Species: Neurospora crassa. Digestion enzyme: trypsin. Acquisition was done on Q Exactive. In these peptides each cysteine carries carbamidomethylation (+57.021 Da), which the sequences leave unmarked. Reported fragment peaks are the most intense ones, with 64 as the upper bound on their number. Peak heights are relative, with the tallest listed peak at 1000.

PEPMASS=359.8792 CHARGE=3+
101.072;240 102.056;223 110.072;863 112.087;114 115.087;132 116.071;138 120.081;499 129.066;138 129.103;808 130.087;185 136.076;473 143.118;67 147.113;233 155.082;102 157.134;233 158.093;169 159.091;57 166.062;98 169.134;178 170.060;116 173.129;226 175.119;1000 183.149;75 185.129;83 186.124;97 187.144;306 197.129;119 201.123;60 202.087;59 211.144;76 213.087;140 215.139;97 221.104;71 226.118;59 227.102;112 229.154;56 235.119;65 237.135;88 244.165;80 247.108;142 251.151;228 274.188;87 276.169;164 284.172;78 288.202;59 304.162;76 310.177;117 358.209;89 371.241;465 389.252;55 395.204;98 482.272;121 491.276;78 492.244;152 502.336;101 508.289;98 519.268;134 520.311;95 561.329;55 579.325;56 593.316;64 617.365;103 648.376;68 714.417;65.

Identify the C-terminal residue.
Arginine, written R.

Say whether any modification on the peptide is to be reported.
Negative.

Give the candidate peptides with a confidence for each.
LHGSLAQPVR
Assignment confidence: very likely

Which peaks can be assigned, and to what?
immonium Q: 101.07
immonium H: 110.07
immonium R-NH3: 112.09
y1-NH3: 158.09
y1: 175.12
y3++: 186.12
b2: 251.15
y2: 274.19
y3: 371.24
b4: 395.20
y4-NH3: 482.27
b5: 508.29
b6: 579.33

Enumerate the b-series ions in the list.
b2, b4, b5 and b6.